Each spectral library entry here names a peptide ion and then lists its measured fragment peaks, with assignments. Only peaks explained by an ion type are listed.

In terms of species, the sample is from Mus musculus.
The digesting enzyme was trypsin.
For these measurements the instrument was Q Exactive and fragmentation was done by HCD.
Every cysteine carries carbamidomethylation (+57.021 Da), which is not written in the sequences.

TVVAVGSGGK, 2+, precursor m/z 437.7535
72.082 174 Imm-V
74.061 36 a1
84.082 86 Imm-K-NH3
129.103 132 y1-H2O
130.087 40 y1-NH3
143.119 51 int. VA-CO
147.113 89 y1
171.113 56 int. VA
173.129 999 a2
201.124 390 b2
204.135 18 y2
261.156 46 y3
300.192 47 b3
337.697 11 y8++
348.189 28 y4
353.219 16 b4-H2O
371.230 22 b4
387.201 20 y5-H2O
405.211 143 y5
504.279 149 y6
575.316 179 y7
674.385 247 y8
Probability correct: 0.99

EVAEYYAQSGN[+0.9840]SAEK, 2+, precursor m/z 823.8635
129.102 53 y1-H2O
136.076 233 Imm-Y
147.113 155 y1
201.088 504 int. AE
201.124 612 a2
211.108 143 b2-H2O
229.119 285 b2
258.146 46 y2-H2O
282.145 311 b3-H2O
293.114 86 int. EY
299.137 53 int. YY-CO
300.156 204 b3
327.134 58 int. YY
364.151 223 int. AEY
401.203 60 a4
411.190 317 y8++
429.200 231 b4
434.225 198 y4
463.217 51 int. VAEY
549.254 59 y5
574.254 185 b5-H2O
592.264 79 b5
606.272 225 y6
693.308 398 y7
804.336 201 y8-NH3
821.365 235 y8
892.401 873 y9
1055.463 999 y10
1218.532 621 y11
1347.573 208 y12
1418.601 301 y13
Probability correct: 0.99

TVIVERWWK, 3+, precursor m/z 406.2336
86.097 566 Imm-L/I
129.103 179 y1-H2O
130.087 118 y1-NH3
147.113 147 y1
159.092 34 Imm-W
173.129 999 a2
185.166 310 int. VI-CO
201.124 134 b2
213.161 62 int. VI
333.191 16 y2
402.712 21 y5++
452.247 173 y6++
498.302 19 int. IVER
508.789 492 y7++
519.270 15 y3
558.323 59 y8++
787.385 24 y5-NH3
804.418 204 y5
903.489 244 y6
Probability correct: 0.99